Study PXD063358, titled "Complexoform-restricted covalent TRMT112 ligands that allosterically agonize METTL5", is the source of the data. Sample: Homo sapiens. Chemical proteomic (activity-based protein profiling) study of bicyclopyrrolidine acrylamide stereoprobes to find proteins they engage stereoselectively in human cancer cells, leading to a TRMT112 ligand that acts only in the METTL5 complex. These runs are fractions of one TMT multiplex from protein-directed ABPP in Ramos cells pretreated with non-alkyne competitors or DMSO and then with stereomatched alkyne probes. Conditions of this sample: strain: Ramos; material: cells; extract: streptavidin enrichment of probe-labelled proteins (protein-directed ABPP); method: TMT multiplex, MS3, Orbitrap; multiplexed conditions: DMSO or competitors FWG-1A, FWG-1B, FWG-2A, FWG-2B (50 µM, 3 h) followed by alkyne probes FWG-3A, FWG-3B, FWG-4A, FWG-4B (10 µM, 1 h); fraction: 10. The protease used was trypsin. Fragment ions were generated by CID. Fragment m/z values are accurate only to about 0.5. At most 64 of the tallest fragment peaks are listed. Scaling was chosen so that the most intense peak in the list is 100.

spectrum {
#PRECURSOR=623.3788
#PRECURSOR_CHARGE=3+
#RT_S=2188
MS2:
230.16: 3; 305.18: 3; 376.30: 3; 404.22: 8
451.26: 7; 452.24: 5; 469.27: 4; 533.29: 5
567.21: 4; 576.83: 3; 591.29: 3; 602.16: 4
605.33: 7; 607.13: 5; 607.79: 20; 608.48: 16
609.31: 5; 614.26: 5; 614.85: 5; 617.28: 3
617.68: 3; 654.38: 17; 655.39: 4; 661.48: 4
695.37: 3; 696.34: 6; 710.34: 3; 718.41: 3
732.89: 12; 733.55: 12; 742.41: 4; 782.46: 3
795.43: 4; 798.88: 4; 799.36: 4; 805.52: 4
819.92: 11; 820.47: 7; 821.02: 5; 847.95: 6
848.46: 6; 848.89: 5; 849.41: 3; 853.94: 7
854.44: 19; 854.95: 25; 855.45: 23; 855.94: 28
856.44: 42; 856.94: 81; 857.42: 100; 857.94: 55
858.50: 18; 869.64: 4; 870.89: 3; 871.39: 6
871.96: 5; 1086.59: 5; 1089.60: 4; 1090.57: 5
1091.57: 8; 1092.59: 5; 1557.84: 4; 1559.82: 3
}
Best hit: (tmtpro)-VYQSK(tmtpro)PATLPR 0.90
Mods: a TMTpro tag on the N-terminus and a TMTpro tag on K5; Chemical formula: C73[13C]14H144N18[15N]4O22; Calculated monoisotopic mass: 1867.1177 Da; Precursor mass error: -1.7 ppm; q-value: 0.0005; Protein match: Mitochondrial nucleoid-associated protein 1 (MTNAP1, Q9BSJ5); Residues: 41-51
Annotation:
376.30 → a1
404.22 → b1
469.27 → y4-NH3
567.21 → b2
607.79 → b5^2
654.38 → y6
655.39 → y6 iso1
695.37 → b3
732.89 → y10^2
742.41 → b8^2
782.46 → b4
1086.59 → y7